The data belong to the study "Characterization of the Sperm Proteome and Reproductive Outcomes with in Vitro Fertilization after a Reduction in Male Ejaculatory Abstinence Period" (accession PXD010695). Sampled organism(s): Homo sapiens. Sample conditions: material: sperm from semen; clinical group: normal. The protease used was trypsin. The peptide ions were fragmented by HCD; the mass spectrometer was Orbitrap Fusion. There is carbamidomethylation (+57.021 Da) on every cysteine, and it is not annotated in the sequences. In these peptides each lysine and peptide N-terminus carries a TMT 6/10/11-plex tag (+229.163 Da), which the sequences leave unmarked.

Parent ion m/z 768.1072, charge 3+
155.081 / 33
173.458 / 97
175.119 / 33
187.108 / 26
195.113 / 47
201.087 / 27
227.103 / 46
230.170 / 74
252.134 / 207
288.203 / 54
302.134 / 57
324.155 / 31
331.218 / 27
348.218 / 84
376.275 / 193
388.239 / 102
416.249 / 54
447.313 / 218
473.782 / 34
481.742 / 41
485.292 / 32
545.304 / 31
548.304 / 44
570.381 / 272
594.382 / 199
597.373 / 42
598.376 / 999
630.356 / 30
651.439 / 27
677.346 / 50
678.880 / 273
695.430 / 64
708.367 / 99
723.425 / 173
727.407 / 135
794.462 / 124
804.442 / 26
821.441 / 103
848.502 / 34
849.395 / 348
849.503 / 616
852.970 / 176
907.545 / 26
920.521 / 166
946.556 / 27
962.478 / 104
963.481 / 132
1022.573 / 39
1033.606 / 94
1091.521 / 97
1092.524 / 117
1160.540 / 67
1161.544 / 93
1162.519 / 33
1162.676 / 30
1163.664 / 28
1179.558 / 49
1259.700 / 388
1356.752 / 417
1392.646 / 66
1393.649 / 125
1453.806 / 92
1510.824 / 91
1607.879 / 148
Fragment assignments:
y1 +R 175.119
y2 +L 288.203
y4 +QE 545.304
y5 +Y 708.367
y7 +VI 920.521
y8 +I 1033.606
y10 +PE 1259.700
y10²⁺ 630.356
y11 +P 1356.752
y11²⁺ 678.880
y12 +P 1453.806
y12²⁺ 727.407
y13 +G 1510.824
y14 +P 1607.879
y14²⁺ 804.442
y15²⁺ +P 852.970
b1 +T 331.218
b2 +G 388.239
b3 +P 485.292
b4 +L 598.376
b5 +P 695.430
b7 +PG 849.503
b8 +P 946.556
a4 570.381
internal GP 155.081
internal PP 195.113
internal PE 227.103
internal PPG 252.134
internal PPE 324.155
whole tag 230.170
Assignment: TGPLPPGPPPEIVIYQELR
Est. probability: 0.99
Could also be: nothing close
Formula: C105[13C]4H173N24[15N]O29; Calculated mass: 2301.2936 Da; Matched intensity: 62%; Protein: Prostaglandin reductase 1 (PTGR1, Q14914); Protein positions: 248-266; Organism: Homo sapiens; Measured neutral mass: 2301.300 Da